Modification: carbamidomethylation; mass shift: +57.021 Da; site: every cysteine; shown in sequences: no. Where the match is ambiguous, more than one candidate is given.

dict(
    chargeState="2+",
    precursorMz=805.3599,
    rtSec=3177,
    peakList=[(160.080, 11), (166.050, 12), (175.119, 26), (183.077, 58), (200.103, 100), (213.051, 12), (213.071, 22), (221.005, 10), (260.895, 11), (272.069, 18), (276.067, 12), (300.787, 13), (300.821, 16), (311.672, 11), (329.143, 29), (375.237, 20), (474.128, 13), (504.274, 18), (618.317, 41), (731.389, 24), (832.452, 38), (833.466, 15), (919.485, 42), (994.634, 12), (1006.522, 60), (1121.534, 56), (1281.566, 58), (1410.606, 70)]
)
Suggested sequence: AQECDSSTLNESIR
Reliability: 99%
Mods: only the fixed ones; Theoretical neutral mass: 1608.7050 Da; Backbone bonds with an ion: 10 of 13; Protein's organism: Rattus norvegicus; Measured neutral mass: 1608.705 Da; Order taken from the database: A1-Q2, T8-L9, S12-I13
Ions assigned: [(175.119, "y1"), (183.077, "b2-NH3"), (200.103, "b2"), (329.143, "b3"), (375.237, "y3"), (504.274, "y4"), (618.317, "y5"), (832.452, "y7"), (919.485, "y8"), (1006.522, "y9"), (1121.534, "y10"), (1281.566, "y11"), (1410.606, "y12")]

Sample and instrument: Sampled organism(s): Rattus norvegicus. Conditions of this sample: strain: Sprague-Dawley; material: liver; treatment: none (standard diet alone); dose: 0 mg/kg body weight; medium: standard diet; time: 12 weeks. Proteins were proteolysed with trypsin. Setup: Q Exactive, HCD.